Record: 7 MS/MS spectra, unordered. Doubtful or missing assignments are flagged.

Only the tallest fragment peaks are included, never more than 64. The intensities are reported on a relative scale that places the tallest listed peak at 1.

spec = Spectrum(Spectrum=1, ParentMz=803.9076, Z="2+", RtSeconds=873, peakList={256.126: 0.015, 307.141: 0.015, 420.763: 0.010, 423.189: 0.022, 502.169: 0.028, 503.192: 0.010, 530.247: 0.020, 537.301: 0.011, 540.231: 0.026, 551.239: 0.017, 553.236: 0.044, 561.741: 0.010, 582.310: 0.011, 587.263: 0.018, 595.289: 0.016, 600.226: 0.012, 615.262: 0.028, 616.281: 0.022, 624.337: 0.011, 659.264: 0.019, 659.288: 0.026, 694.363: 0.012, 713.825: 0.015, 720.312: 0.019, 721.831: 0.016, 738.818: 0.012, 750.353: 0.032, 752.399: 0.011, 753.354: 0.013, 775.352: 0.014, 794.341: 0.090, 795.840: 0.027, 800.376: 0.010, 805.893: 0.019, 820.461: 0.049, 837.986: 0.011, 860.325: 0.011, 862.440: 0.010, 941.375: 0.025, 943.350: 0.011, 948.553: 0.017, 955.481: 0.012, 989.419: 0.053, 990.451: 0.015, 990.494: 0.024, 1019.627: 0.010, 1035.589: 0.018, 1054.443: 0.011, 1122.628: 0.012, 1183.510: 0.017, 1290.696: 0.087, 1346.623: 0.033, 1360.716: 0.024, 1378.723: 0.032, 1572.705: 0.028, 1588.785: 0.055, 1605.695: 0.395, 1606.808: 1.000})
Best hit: (+57.02)-GDSPASSKPVSINYK
Estimated confidence: 0.30
Other contenders: GD(+57.02)SPASSKPVSINYK, 0.05; none of these, 0.65
Too few site-determining ions to place the modification firmly.
Fragment ions for the leading candidate: y(4) (537.301); y(5) (624.337); b(7) (659.264); y(7) (820.461); y(8) (948.553); y(9) (1035.589); y(10) (1122.628); y(12) (1290.696); y(13)-NH3 (1360.716); p (1606.808)

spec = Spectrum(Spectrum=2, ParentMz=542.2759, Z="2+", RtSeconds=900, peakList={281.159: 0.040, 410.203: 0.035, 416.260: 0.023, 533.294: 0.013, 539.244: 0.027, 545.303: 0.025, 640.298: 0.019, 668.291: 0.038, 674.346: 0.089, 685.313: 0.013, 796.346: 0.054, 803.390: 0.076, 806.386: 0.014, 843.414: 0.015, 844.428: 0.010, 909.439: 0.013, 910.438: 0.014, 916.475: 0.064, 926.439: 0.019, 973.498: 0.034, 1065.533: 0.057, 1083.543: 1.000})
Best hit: none found

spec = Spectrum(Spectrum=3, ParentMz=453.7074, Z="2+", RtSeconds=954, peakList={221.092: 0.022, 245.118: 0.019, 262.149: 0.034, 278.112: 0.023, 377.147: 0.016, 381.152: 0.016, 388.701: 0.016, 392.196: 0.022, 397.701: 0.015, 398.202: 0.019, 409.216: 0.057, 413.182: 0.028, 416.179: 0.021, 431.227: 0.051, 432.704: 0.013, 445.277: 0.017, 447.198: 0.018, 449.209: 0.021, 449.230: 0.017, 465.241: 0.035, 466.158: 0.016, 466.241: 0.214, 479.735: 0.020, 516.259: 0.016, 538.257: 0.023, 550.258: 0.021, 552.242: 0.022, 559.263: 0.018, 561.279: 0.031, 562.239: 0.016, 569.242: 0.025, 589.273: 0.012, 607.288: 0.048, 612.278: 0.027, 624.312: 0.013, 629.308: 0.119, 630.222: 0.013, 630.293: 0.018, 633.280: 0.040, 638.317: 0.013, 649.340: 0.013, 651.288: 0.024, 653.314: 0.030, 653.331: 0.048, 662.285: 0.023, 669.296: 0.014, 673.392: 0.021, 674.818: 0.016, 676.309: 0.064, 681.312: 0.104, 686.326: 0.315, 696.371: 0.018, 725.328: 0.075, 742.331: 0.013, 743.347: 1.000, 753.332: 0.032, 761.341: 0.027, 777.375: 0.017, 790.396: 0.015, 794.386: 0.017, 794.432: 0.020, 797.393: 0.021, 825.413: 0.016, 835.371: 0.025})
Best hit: YGGYGFSR
Estimated confidence: 0.99
Other contenders: nothing close
Modified residues: none | Monoisotopic mass: 905.4032 Da | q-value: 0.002 | Order not fixed by the main ion series: S7-R8
Fragment ions: b(2) (221.092); y(2) (262.149); b(3) (278.112); y(3)-NH3 (392.196); y(3) (409.216); y(4)-NH3 (449.209); y(4) (466.241); y(5)-NH3 (612.278); y(5) (629.308); y(6)-NH3 (669.296); y(6) (686.326); y(7)-H2O (725.328); y(7) (743.347)

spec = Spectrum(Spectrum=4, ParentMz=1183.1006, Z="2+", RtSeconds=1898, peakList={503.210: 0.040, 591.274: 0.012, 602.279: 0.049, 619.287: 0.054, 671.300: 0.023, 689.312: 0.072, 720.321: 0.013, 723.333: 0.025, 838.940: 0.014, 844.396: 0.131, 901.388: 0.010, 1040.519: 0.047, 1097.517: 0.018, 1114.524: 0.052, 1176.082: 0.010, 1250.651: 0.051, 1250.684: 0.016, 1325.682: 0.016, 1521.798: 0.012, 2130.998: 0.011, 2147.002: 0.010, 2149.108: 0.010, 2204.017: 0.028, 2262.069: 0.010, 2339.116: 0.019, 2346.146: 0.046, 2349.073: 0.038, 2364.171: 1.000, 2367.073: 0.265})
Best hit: SESAQVSPN(+0.98)TIPLPVPQPNTC(+57.02)K
Estimated confidence: 0.85
Other contenders: none of these, 0.15
Modified residues: deamidation on N9 and carbamidomethylation on C21 | Monoisotopic mass: 2364.1631 Da | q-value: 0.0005 | Order not fixed by the main ion series: S1-E2, S3-Q5, P8-N9, T10-I11, P12-L13, P14-V15, P16-Q17, P18-K22
Fragment ions: b(5) (503.210); b(6) (602.279); y(5) (619.287); b(7)-H2O (671.300); b(7) (689.312); y(15)^2+ (838.940); y(7) (844.396); b(9) (901.388); y(9) (1040.519); b(11)-H2O (1097.517); y(11) (1250.651); b(15) (1521.798); y(20) (2149.108)

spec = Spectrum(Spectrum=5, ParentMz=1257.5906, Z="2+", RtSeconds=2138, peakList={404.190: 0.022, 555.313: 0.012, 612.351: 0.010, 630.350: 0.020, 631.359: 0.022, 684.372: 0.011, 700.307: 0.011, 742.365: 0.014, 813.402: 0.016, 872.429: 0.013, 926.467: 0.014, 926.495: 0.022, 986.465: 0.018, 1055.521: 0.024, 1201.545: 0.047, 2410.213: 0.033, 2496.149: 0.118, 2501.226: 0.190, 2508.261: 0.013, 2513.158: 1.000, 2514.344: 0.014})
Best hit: IAQLEEELEEEQSNME(-18.01)LLNDR
Estimated confidence: 0.35
Other contenders: none of these, 0.65
Fragment ions: y(3) (404.190); b(5) (555.313); y(5)-H2O (612.351); y(5) (630.350); b(7) (813.402); y(7) (872.429); b(8) (926.495); y(8) (986.465); b(9) (1055.521); y(10) (1201.545)

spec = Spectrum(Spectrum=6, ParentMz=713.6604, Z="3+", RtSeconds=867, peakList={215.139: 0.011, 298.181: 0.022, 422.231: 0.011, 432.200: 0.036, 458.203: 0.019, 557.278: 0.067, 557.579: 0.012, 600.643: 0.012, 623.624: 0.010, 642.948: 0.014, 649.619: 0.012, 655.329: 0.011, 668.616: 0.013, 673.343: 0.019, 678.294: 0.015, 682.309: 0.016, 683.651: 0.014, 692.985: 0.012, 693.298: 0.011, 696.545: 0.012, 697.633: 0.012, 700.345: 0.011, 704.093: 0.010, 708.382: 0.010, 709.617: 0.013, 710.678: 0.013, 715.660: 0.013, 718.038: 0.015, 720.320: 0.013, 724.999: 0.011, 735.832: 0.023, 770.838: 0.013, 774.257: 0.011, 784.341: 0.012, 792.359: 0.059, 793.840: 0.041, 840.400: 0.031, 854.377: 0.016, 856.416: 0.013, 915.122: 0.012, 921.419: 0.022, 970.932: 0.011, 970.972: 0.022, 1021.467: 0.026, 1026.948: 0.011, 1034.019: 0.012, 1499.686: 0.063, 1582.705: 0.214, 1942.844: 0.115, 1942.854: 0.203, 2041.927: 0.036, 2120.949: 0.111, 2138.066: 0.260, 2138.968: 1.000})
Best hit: PVTC(+57.02)VPHC(+57.02)TRPIC(+57.02)EPC(+57.02)R
Estimated confidence: 0.65
Other contenders: none of these, 0.35
Fragment ions: b(3) (298.181); y(3) (432.200); b(4) (458.203); b(5) (557.278); b(14)^2+ (854.377); y(14)^2+ (921.419); y(16)^2+ (1021.467); y(12) (1582.705); y(15) (1942.854); y(16) (2041.927); p (2138.968)

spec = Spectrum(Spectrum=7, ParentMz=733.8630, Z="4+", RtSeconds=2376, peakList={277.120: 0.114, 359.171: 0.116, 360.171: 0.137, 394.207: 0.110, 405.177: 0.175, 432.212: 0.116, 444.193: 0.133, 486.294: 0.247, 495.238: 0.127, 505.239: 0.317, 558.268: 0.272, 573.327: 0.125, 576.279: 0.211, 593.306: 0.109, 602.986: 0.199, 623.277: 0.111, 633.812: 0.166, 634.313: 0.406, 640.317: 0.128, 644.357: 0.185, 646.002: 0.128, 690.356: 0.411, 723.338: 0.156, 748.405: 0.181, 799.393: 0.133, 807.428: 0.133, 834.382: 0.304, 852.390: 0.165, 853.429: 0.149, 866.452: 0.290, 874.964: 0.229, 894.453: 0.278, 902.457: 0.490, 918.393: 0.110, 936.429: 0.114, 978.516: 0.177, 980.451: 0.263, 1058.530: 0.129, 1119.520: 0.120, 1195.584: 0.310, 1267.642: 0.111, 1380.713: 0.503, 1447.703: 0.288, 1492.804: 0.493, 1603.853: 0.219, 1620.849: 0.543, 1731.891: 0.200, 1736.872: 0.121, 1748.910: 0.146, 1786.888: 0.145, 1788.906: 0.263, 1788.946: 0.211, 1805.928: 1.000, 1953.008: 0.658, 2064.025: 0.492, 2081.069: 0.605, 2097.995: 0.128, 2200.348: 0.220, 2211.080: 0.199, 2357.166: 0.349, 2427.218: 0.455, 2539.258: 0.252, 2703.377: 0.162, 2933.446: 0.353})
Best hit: AGTFQAFEQFGQQLLAHGH(+57.02)YASPEIK
Estimated confidence: 0.70
Other contenders: none of these, 0.30
Fragment ions: internal-FE (277.120); b(4)-H2O (359.171); internal-FEQ (405.177); y(4) (486.294); b(5) (505.239); b(6)-H2O (558.268); y(5) (573.327); b(6) (576.279); y(11)^2+ (633.812); y(6) (644.357); y(12)^2+ (690.356); b(7) (723.338); y(7) (807.428); b(8)-H2O (834.382); b(8) (852.390); y(15)-NH3^2+ (866.452); y(15)^2+ (874.964); y(16)-H2O^2+ (894.453); b(9) (980.451); y(9) (1058.530); y(10) (1195.584); y(13) (1492.804); y(14)-NH3 (1603.853); y(14) (1620.849); y(15)-NH3 (1731.891); y(15) (1748.910); y(16)-NH3 (1788.906); y(16) (1805.928); y(17) (1953.008); y(18)-NH3 (2064.025); y(18) (2081.069); y(20) (2357.166); y(22)-NH3 (2539.258); y(23) (2703.377)

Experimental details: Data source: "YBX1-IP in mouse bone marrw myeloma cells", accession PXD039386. The sample derives from Mus musculus. Cell lysis, YBX1 immunoprecipitation, SDS-PAGE, in-gel reduction (DTT), alkylation (iodoacetamide) and trypsin digestion, peptide extraction with acetonitrile/formic acid; LC-MS/MS on Q Exactive HF. Experimental condition: material: bone marrow myeloma cells; treatment: immunoprecipitation with anti-YBX1 antibody; extract: YBX1 immunoprecipitate, in-gel trypsin digest. Peptides were produced with trypsin as the protease. Mass spectrometer Q Exactive HF, fragmentation CID.